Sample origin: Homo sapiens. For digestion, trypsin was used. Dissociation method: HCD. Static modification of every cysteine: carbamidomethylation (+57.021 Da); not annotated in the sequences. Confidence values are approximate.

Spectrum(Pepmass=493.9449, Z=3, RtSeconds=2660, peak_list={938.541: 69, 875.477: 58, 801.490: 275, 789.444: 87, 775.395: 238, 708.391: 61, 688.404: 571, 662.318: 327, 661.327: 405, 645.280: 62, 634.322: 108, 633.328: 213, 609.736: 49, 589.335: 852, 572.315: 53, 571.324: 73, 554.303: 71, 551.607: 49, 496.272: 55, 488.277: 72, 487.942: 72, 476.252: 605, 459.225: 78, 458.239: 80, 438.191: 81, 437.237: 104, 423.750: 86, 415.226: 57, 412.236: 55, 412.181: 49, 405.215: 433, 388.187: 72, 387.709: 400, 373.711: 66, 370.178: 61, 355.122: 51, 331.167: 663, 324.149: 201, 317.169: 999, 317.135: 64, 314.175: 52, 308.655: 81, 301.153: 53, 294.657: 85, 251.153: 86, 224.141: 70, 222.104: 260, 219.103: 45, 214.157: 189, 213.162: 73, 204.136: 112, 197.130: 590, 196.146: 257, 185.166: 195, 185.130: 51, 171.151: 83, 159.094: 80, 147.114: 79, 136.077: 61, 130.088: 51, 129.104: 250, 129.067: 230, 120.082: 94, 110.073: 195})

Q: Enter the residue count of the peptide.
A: It has 13 residues.

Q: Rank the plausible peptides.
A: {"QINWHLVLASNGK": "99%"}

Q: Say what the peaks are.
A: 147.114 = y1 | 204.136 = y2 | 405.215 = y4 | 476.252 = y5 | 589.335 = y6 | 688.404 = y7 | 801.490 = y8 | 129.104 = y1-H2O | 130.088 = y1-NH3 | 301.153 = y3-NH3 | 388.187 = y4-NH3 | 458.239 = y5-H2O | 459.225 = y5-NH3 | 571.324 = y6-H2O | 554.303 = y10-NH3^2+ | 224.141 = b2-H2O | 661.327 = b5-H2O | 331.167 = b5-H2O^2+ | 775.395 = b6-NH3 | 387.709 = b6-H2O^2+ | 214.157 = a2 | 487.942 = precursor-H2O^3+ | 185.130 = LA internal | 185.166 = LV-CO internal | 213.162 = LV internal | 251.153 = HL internal | 324.149 = WH internal | 437.237 = WHL internal | 438.191 = NWH internal | 110.073 = immonium H | 159.094 = immonium W | 488.277 = precursor-H2O^3+ iso1

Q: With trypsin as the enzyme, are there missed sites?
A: No, none.

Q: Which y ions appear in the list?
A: y1, y2, y4, y5, y6, y7 and y8.

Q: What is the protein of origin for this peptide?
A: NBAS subunit of NRZ tethering complex (NBAS, A2RRP1), residues 87 to 99.